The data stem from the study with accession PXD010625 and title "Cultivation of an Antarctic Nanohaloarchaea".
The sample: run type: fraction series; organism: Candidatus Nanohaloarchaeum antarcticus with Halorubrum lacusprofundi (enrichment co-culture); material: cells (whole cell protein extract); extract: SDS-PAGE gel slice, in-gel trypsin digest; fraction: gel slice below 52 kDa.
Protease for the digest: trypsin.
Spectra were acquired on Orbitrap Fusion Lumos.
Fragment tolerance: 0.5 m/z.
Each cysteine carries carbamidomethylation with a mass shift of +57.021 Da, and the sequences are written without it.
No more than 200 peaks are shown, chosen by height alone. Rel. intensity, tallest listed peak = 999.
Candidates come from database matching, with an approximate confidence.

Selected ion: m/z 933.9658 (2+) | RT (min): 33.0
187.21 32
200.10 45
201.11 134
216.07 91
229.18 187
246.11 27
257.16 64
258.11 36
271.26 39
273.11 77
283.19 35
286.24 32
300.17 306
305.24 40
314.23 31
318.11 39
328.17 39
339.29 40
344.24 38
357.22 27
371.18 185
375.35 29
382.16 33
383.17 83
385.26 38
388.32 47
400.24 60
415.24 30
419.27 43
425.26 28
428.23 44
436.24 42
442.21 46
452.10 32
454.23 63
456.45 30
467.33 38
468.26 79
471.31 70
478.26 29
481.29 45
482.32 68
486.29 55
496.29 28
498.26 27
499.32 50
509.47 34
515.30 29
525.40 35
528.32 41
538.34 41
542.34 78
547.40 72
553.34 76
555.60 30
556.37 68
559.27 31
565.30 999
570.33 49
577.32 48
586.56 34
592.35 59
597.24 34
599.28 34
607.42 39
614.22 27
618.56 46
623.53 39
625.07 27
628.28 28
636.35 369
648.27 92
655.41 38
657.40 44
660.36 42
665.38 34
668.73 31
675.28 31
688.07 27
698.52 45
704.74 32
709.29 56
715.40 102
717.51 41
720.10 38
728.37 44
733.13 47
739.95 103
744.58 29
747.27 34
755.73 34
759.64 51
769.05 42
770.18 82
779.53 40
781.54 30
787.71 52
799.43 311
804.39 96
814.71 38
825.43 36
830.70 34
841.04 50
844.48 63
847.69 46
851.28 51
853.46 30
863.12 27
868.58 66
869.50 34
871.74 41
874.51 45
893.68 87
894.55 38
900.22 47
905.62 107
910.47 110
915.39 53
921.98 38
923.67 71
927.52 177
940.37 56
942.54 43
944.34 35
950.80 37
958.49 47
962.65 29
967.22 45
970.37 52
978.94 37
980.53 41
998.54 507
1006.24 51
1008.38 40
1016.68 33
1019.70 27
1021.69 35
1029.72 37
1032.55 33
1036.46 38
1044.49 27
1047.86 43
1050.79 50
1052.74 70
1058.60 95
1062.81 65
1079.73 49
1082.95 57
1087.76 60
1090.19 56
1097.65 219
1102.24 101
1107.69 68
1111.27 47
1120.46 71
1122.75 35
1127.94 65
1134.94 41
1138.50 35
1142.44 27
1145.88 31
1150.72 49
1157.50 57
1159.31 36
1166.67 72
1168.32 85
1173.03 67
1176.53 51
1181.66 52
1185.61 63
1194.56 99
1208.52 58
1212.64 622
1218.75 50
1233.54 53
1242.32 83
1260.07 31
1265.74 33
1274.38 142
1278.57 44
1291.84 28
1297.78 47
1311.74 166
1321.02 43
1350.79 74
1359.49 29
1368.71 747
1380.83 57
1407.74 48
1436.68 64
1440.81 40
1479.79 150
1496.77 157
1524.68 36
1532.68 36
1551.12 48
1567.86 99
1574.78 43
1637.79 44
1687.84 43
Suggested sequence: DLAAQGVDVAQYAPYGTK
Reliability: 99%
Modified residues: none; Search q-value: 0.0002; Observed mass: 1865.917 Da
Matched peaks: 305.24: y3 +GTK; 468.26: y4 +Y; 565.30: y5 +P; 636.35: y6 +A; 799.43: y7 +Y; 927.52: y8 +Q; 998.54: y9 +A; 1097.65: y10 +V; 1212.64: y11 +D; 1311.74: y12 +V; 1368.71: y13 +G; 1496.77: y14 +Q; 1567.86: y15 +A; 229.18: b2 +DL; 300.17: b3 +A; 371.18: b4 +A; 499.32: b5 +Q; 556.37: b6 +G; 655.41: b7 +V; 910.47: y8-NH3; 980.53: y9-H2O; 1194.56: y11-H2O; 1479.79: y14-NH3; 739.95: y14-H2O++; 481.29: b5-H2O; 482.32: b5-NH3; 538.34: b6-H2O; 201.11: a2; 471.31: a5; 528.32: a6